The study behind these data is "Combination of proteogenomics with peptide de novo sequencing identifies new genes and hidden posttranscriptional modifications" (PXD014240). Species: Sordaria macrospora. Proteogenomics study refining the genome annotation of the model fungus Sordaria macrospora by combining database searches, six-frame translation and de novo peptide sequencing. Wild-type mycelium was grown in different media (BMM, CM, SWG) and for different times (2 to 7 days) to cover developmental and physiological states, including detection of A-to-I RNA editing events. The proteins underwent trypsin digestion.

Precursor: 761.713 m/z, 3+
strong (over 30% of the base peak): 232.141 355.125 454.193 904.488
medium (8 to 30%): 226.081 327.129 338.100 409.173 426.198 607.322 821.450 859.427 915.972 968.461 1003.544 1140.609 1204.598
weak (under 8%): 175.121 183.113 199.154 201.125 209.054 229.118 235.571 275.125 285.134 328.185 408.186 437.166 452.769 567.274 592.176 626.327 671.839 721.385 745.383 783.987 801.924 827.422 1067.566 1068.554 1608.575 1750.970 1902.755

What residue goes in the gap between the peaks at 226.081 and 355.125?
Delta = 129.044; match: glutamate (E) (residue mass 129.043).

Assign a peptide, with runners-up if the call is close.
#1 (-17.03)-QNEVLDIFHHVM(+15.99)TIFLDGR - 0.99

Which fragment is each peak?
175.121 (y1); 201.125 (internal-EV-CO); 209.054 (b2-NH3); 226.081 (b2); 229.118 (internal-EV); 232.141 (y2); 275.125 (internal-HH); 285.134 (internal-FH); 327.129 (a3); 328.185 (internal-VLD); 338.100 (b3-NH3); 355.125 (b3); 426.198 (a4); 437.166 (b4-NH3); 454.193 (b4); 567.274 (b5); 607.322 (y5); 821.450 (y7); 904.488 (y8-CH4SO); 1067.566 (y9); 1140.609 (y10-CH4SO); 1204.598 (y10)

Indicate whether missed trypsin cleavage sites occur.
No missed cleavages.

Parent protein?
S-adenosyl-L-methionine-dependent methyltransferase (SMACR_12883, A0A8S8ZAW5), residues 24 to 42.

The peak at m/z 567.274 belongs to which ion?
For m/z 567.274, the assignment is b5: the first 5 residues (QNEVL), charge 1+.

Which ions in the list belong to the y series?
y1, y2, y5, y7, y9 and y10.